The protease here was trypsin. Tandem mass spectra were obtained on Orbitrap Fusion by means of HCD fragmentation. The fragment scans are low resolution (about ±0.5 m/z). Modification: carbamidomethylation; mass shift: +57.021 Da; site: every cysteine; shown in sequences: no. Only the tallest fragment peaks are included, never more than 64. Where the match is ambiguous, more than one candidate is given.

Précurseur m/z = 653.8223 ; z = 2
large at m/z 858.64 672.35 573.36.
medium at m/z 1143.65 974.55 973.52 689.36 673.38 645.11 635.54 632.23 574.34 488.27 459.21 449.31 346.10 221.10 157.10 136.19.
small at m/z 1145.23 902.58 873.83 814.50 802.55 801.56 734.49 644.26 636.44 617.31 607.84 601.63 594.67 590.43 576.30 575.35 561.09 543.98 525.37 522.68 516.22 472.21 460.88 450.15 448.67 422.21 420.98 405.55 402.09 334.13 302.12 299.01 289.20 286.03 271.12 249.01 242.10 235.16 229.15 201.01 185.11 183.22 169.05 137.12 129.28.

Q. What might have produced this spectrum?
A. YGLDGEVGGLGGGR
Confidence: 99%

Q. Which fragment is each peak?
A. 289.20 -> y3, 346.10 -> y4, 459.21 -> y5, 516.22 -> y6, 573.36 -> y7, 672.35 -> y8, 801.56 -> y9, 858.64 -> y10, 973.52 -> y11, 543.98 -> y12 2+, 1143.65 -> y13, 221.10 -> b2, 334.13 -> b3, 449.31 -> b4, 635.54 -> b6, 734.49 -> b7, 157.10 -> y1-H2O, 271.12 -> y3-H2O, 488.27 -> b5-H2O, 617.31 -> b6-H2O, 645.11 -> prec-H2O 2+, 450.15 -> b4 isotope, 574.34 -> y7 isotope, 673.38 -> y8 isotope, 802.55 -> y9 isotope, 974.55 -> y11 isotope

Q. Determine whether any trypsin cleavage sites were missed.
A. There are none.

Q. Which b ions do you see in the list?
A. b2, b3, b4, b6 and b7.

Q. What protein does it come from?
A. Adenine deaminase (ade, A0AAX3WAQ3), residues 334 to 347.